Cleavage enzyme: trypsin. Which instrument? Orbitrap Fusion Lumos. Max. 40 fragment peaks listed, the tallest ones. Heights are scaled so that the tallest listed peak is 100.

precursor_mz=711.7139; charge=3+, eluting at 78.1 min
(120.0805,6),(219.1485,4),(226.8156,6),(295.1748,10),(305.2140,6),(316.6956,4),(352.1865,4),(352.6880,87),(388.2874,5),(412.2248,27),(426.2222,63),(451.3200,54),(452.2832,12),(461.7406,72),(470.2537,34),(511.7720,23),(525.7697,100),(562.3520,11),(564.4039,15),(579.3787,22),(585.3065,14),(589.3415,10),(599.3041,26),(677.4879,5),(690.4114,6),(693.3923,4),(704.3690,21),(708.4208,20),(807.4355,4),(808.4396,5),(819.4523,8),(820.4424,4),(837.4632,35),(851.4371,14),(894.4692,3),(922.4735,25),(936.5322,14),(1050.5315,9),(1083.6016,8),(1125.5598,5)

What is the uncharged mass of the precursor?
2132.120 Da, the result of (m/z minus 1.00728) times 3.

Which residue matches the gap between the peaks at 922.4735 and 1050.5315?
gap=128.0580; residue=glutamine (Q); residue mass=128.0586

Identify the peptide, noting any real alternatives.
#1 [+304.2071]-FHDFAQFVEEQK[+304.2071] - very high

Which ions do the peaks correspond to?
120.0805 Imm-F, 295.1748 b2^2+, 305.2140 tag ion, 352.6880 b3^2+, 426.2222 b4^2+, 451.3200 y1, 452.2832 b1, 461.7406 b5^2+, 525.7697 b6^2+, 562.3520 y2-NH3, 579.3787 y2, 589.3415 b2, 599.3041 b7^2+, 690.4114 y3-H2O, 704.3690 b3, 708.4208 y3, 819.4523 y4-H2O, 820.4424 y4-NH3, 837.4632 y4, 851.4371 b4, 922.4735 b5, 936.5322 y5, 1050.5315 b6, 1083.6016 y6
Likely co-fragmented peptide: [+304.2071]-M[+15.9949]QLNSTEISELIK[+304.2071] (3+, m/z 710.74): 564.4039 y2, 677.4879 y3, 693.3923 b3, 807.4355 b4, 894.4692 b5